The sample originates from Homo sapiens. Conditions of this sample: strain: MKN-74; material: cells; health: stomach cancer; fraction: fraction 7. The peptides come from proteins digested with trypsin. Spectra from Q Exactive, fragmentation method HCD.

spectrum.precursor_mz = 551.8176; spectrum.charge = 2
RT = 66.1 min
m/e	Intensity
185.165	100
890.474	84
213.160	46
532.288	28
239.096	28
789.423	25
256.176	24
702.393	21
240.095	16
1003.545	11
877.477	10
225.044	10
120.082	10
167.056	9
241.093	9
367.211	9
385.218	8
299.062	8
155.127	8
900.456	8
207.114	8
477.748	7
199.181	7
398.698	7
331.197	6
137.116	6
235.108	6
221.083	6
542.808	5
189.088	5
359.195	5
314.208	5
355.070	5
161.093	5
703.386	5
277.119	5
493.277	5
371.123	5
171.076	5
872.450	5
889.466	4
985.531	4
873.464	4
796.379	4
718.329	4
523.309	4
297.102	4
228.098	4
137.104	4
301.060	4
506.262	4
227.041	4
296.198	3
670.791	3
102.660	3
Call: VLTSGIFETK(+8.01), probability 99%
Chemical formula: C44[13C]6H83N9[15N]2O16
Monoisotopic mass: 1101.6161 Da
Error: +4.1 ppm
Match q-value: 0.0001
Protein match: Guanine nucleotide-binding protein G(s) subunit alpha isoforms short (GNAS, P63092)
Species: Homo sapiens
Stretches of unproven order: V1-L2, G5-I6
Peaks accounted for: 120.08 immonium F, 137.12 y1-H2O, 155.13 y1, 161.09 int. TS-CO, 171.08 int. TS-H2O, 185.17 a2, 189.09 int. TS, 213.16 b2, 256.18 y2, 277.12 int. FE, 296.20 b3-H2O, 314.21 b3, 359.20 int. LTSG, 367.21 y3-H2O, 385.22 y3, 493.28 y9-H2O 2+, 532.29 y4, 542.81 parent-H2O 2+, 702.39 y6, 789.42 y7, 890.47 y8